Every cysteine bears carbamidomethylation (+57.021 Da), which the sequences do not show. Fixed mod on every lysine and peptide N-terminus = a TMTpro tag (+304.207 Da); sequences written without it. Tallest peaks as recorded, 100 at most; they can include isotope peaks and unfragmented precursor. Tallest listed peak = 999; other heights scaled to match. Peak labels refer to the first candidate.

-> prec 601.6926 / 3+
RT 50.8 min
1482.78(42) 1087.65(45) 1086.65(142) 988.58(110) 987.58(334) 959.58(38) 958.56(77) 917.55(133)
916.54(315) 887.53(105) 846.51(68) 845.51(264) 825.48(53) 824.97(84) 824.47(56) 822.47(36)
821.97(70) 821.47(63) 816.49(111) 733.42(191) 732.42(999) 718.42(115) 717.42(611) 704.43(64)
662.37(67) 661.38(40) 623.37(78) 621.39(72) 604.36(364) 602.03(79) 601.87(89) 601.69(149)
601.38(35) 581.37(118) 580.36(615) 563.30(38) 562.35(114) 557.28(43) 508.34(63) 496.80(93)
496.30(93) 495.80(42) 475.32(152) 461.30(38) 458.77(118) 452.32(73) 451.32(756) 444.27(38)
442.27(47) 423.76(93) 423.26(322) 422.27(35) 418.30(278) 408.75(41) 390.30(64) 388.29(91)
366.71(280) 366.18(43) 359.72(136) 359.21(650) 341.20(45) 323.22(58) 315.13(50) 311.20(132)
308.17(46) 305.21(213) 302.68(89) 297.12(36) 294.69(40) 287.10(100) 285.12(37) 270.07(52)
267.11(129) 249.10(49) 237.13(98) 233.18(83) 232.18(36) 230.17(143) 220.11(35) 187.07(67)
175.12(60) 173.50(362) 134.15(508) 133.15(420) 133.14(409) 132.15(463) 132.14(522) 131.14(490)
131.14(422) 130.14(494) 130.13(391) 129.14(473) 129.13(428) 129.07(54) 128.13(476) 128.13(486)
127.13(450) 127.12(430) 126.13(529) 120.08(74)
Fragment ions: 732.42: b(4)+, 451.32: y(1)+, 359.21: y(3)++, 580.36: y(2)+, 717.42: y(3)+, 126.13: reporter ion, 132.14: reporter ion, 134.15: reporter ion, 130.14: reporter ion, 131.14: reporter ion, 128.13: reporter ion, 128.13: reporter ion, 129.14: reporter ion, 132.15: reporter ion, 127.13: reporter ion, 127.12: reporter ion, 129.13: reporter ion, 131.14: reporter ion, 133.15: reporter ion, 133.14: reporter ion, 130.13: reporter ion, 604.36: b(3)+, 987.58: b(7)+, 916.54: b(6)+, 418.30: b(1)+, 845.51: b(5)+, 305.21: whole tag, 733.42: b(4)+ isotope, 475.32: b(2)+, 601.69: parent+++, 1086.65: b(8)+, 359.72: y(3)++ isotope, 917.55: b(6)+ isotope, 267.11: internal HE, 581.37: y(2)+ isotope, 718.42: y(3)+ isotope, 562.35: y(2)-H2O+, 816.49: y(4)+, 988.58: b(7)+ isotope, 887.53: y(5)+, 237.13: internal VH, 602.03: parent+++ isotope, 958.56: y(6)+, 452.32: y(1)+ isotope, 846.51: b(5)+ isotope, 187.07: internal GE, 704.43: a(4)+, 390.30: a(1)+, 315.13: internal GEQ, 249.10: internal HE-H2O, 308.17: internal AVH, 1087.65: b(8)+ isotope, 366.18: internal VHE, 408.75: y(4)++, 444.27: y(5)++, 959.58: a(7)+, 297.12: internal GEQ-H2O
Likeliest peptide: LGEQLAAVHEK
Probability: 99%
Lower-ranked matches: none in contention
Modified residues: only the fixed ones
Protein's organism: Rattus norvegicus
Observed mass: 1802.056 Da

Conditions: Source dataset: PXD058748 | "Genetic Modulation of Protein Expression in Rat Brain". Biological source: Rattus norvegicus. The digestion used trypsin. MS2 spectra: HCD, acquired on Orbitrap Fusion.